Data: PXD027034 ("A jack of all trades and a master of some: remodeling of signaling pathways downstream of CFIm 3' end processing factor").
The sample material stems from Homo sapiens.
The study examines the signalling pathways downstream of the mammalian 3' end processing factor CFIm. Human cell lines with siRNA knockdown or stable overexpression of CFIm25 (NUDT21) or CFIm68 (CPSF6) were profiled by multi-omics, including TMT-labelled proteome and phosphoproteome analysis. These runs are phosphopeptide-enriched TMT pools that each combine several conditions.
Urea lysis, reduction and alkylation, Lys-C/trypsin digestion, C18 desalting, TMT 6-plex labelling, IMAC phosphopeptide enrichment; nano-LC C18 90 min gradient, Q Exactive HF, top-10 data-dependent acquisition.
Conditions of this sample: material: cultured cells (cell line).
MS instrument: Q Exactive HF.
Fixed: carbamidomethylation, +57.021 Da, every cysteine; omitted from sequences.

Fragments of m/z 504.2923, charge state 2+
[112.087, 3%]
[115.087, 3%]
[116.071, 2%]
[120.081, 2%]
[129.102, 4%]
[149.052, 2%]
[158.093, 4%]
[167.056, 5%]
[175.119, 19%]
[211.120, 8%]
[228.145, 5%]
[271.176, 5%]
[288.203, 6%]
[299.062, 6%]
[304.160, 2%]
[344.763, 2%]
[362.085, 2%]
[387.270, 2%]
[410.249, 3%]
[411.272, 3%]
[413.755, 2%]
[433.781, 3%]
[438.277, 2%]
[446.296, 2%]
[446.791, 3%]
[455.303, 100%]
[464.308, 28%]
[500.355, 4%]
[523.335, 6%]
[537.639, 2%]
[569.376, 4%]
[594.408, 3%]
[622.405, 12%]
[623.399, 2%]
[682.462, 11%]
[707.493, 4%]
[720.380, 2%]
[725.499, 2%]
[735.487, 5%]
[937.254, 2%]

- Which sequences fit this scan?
  - ARLS[Phospho]LVIR (prob. 0.99)

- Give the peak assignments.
  112.087 -> immonium R-NH3, 158.093 -> y1-NH3, 175.119 -> y1, 211.120 -> b2-NH3, 228.145 -> b2, 271.176 -> y2-NH3, 288.203 -> y2, 387.270 -> y3, 410.249 -> b4-H3PO4, 455.303 -> parent-H3PO4++, 500.355 -> y4, 523.335 -> b5-H3PO4, 569.376 -> y5-H3PO4, 622.405 -> b6-H3PO4, 623.399 -> b6-H3PO4 M+1, 682.462 -> y6-H3PO4, 720.380 -> b6, 735.487 -> b7-H3PO4

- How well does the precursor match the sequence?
  We calculate m/z 504.2917, so the error is +1.2 ppm.

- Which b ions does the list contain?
  b2 and b6.

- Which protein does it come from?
  Myb-binding protein 1A (MYBBP1A, Q9BQG0), residues 1300 to 1307.